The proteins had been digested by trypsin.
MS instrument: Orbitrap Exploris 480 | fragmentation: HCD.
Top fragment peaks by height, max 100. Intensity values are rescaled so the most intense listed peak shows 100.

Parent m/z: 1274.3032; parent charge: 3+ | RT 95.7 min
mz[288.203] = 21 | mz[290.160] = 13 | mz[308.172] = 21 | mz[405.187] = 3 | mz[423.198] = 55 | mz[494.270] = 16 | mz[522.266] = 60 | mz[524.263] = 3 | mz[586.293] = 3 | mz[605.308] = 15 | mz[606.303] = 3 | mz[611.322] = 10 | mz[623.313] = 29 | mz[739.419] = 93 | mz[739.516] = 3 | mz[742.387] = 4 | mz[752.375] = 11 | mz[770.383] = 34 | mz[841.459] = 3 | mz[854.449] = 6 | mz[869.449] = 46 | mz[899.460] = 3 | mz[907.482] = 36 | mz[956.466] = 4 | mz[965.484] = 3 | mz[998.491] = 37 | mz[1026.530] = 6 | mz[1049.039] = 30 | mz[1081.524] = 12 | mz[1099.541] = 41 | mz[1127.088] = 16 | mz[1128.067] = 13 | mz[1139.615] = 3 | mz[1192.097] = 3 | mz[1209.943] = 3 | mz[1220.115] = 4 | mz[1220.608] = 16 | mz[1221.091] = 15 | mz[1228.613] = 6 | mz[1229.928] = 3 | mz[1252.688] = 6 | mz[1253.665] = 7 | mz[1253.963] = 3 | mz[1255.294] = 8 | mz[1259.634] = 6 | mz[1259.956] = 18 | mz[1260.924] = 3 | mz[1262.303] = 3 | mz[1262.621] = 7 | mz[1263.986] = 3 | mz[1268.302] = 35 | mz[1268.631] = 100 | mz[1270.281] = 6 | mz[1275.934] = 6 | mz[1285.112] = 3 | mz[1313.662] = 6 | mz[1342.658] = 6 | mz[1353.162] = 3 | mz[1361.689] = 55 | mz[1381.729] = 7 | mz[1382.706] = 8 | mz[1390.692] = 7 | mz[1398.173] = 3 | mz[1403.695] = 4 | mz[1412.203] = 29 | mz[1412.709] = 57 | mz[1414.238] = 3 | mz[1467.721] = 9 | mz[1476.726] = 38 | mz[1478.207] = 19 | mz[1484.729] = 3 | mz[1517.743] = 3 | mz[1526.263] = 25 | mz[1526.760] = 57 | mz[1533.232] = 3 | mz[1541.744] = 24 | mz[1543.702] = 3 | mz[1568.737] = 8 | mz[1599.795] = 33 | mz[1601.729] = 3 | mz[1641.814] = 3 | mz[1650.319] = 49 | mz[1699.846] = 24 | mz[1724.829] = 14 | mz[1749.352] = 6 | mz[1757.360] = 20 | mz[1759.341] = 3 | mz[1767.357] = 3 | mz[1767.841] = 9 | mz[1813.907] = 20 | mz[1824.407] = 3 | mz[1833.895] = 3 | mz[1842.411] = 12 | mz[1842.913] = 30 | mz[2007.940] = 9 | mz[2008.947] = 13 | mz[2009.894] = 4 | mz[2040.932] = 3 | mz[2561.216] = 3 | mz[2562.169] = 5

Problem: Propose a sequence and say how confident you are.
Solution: HGLDVTFVETPWGEGVPADRFEEILTADKGHEIR
How sure: secure

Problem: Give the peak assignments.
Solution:
- y2, 288.203
- b3-H2O, 290.160
- b3, 308.172
- b4-H2O, 405.187
- b4, 423.198
- a5, 494.270
- b5, 522.266
- b6-H2O, 605.308
- y5, 611.322
- b6, 623.313
- y6, 739.419
- a7, 742.387
- b7-H2O, 752.375
- b7, 770.383
- a8, 841.459
- y7, 854.449
- b8, 869.449
- y15^2, 907.482
- b9, 998.491
- y9, 1026.530
- y18^2, 1049.039
- b10-H2O, 1081.524
- b10, 1099.541
- y20^2, 1127.088
- y10, 1139.615
- y22^2, 1220.115
- y33^3, 1228.613
- y11, 1252.688
- prec-H2O^3, 1268.302
- prec-NH3^3, 1268.631
- b23^2, 1285.112
- y24-NH3^2, 1353.162
- y24^2, 1361.689
- b25^2, 1398.173
- y25-NH3^2, 1403.695
- y25^2, 1412.203
- y25^2+i, 1412.709
- y26-H2O^2, 1467.721
- y26^2, 1476.726
- y27-NH3^2, 1517.743
- y27^2, 1526.263
- y27^2+i, 1526.760
- b28-NH3^2, 1533.232
- b28^2, 1541.744
- b14, 1568.737
- y28^2, 1599.795
- y29-NH3^2, 1641.814
- y29^2, 1650.319
- y30^2, 1699.846
- b16, 1724.829
- y31^2, 1757.360
- b32^2, 1767.357
- y32^2, 1813.907
- y33-NH3^2, 1833.895
- y33^2, 1842.411
- y33^2+i, 1842.913
- b19, 2007.940
- b19+i, 2008.947